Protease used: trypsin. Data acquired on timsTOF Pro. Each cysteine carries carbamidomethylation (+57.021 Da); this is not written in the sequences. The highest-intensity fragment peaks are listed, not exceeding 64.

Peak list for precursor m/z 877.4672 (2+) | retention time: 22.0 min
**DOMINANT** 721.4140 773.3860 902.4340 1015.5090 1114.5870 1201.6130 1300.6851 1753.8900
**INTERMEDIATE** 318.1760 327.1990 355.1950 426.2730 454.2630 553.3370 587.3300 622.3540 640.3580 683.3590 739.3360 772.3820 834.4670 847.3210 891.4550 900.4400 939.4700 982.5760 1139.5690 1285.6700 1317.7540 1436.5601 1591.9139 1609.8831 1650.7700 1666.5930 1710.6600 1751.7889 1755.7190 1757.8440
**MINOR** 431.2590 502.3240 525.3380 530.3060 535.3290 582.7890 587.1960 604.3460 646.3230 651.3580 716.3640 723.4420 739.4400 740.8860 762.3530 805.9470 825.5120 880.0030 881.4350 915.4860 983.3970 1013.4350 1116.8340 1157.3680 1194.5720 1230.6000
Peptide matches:
1) SGPIVVSVLEGENAVQR, 0.99
Mods: none
Molecular formula: C75H128N22O26
Calculated mass: 1752.9370 Da
Cleavages seen: 10 of 16
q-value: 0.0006
Neutral mass: 1752.920 Da
Termini: one end was not made by the enzyme
Marked peaks: 327.1990 [a4] | 355.1950 [b4] | 454.2630 [b5] | 525.3380 [a6] | 535.3290 [b6-18] | 553.3370 [b6] | 587.3300 [y5] | 622.3540 [b7-18] | 640.3580 [b7] | 716.3640 [y6] | 721.4140 [b8-18] | 739.4400 [b8] | 773.3860 [y7] | 902.4340 [y8] | 1015.5090 [y9] | 1114.5870 [y10] | 1201.6130 [y11] | 1300.6851 [y12] | 1609.8831 [y15]